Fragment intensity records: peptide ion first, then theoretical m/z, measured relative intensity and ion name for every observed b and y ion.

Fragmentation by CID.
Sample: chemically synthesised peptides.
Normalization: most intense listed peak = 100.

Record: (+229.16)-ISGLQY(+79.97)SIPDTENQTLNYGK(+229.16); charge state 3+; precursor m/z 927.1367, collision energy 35
343.25;3 b1
355.71;1 y4++
376.28;28 y1
412.25;1 y5++
430.29;1 b2
433.30;21 y2
462.77;3 y6++
487.31;4 b3
526.80;2 y7++
583.82;1 y8++
596.36;16 y3
600.39;6 b4
648.34;1 y9++
710.40;31 y4
728.45;13 b5
756.38;4 y11++
804.91;100 y12++
823.49;11 y5
861.45;11 y13++
904.97;13 y14++
971.48;17 b6
1026.48;7 y15++
1052.59;7 y7
1058.51;7 b7
1090.51;4 y16++
1147.05;3 y17++
1166.64;8 y8
1171.60;67 b8
1175.56;30 y18++
1219.08;4 y19++
1268.65;4 b9
1295.68;6 y9
1383.68;4 b10
1511.75;1 y11
1608.81;4 y12
1727.81;1 b13

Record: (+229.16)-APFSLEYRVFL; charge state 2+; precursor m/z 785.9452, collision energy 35
279.17;2 y2
301.21;32 b1
398.26;1 b2
534.34;2 y4
545.33;5 b3
597.33;27 b8++
632.36;13 b4
635.85;3 y10++
646.86;9 b9++
697.40;82 y5
720.40;32 b10++
745.44;13 b5
826.45;6 y6
874.49;76 b6
939.53;5 y7
1026.56;9 y8
1037.55;5 b7
1173.63;5 y9
1270.68;100 y10

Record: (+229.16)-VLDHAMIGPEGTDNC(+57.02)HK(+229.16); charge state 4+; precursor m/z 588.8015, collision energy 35
257.17;1 y2++
337.19;1 y3++
347.71;29 b4++
376.28;8 y1
383.23;68 b5++
394.21;5 y4++
429.54;7 y9+++
448.75;61 b6++
451.72;1 y5++
486.24;3 y11+++
502.25;2 y6++
505.29;29 b7++
513.33;5 y2
529.92;2 y12+++
530.76;9 y7++
533.80;34 b8++
553.60;2 y13+++
557.35;17 b3
595.28;2 y8++
599.29;3 y14+++
643.80;54 y9++
646.85;3 b10++
659.64;3 b16+++
672.31;100 y10++
673.37;23 y3
675.36;3 b11++
694.41;6 b4
728.86;48 y11++
765.45;3 b5
783.40;7 b13++
787.41;2 y4
794.38;32 y12++
829.90;9 y13++
896.49;1 b6
920.43;2 b15++
1009.57;1 b7
1066.59;1 b8

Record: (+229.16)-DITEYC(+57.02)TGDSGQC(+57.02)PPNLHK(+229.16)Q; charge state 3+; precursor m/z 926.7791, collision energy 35
321.20;3 y3++
345.20;12 b1
377.74;2 y4++
434.76;3 y5++
458.28;11 b2
483.29;10 y6++
504.33;24 y2
531.82;100 y7++
559.33;10 b3
611.83;16 y8++
641.39;33 y3
675.86;4 y9++
688.37;30 b4
704.37;5 y10++
747.89;56 y11++
754.48;32 y4
805.40;6 y12++
833.91;7 y13++
851.43;36 b5
868.52;15 y5
884.44;9 y14++
964.45;5 y15++
965.57;29 y6
1011.47;21 b6
1045.98;10 y16++
1062.63;88 y7
1110.50;4 y17++
1112.51;13 b7
1138.00;13 b18++
1161.03;6 y18++
1169.53;7 b8
1217.57;4 y19++
1222.66;13 y8
1284.56;40 b9
1371.59;9 b10
1407.74;1 y10
1428.61;6 b11
1494.77;1 y11
1556.67;11 b12
1716.70;17 b13

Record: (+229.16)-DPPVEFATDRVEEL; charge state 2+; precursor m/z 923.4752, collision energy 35
345.20;52 b1
442.25;1 b2
638.37;5 b4
645.36;22 y5
679.35;8 b10++
702.85;1 y12++
728.89;3 b11++
751.38;40 y13++
760.38;2 y6
767.41;11 b5
793.41;18 b12++
857.93;28 b13++
861.43;3 y7
932.47;6 y8
985.52;4 b7
1079.54;12 y9
1086.57;1 b8
1201.59;14 b9
1208.58;5 y10
1307.65;2 y11
1404.70;5 y12
1501.75;100 y13

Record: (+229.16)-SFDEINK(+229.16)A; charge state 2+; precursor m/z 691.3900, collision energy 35
317.20;10 b1
447.31;10 y2
464.27;8 b2
561.36;23 y3
579.30;100 b3
646.87;31 b7++
674.44;25 y4
708.34;22 b4
803.48;81 y5
821.42;11 b5
918.51;15 y6
935.47;9 b6
1065.58;12 y7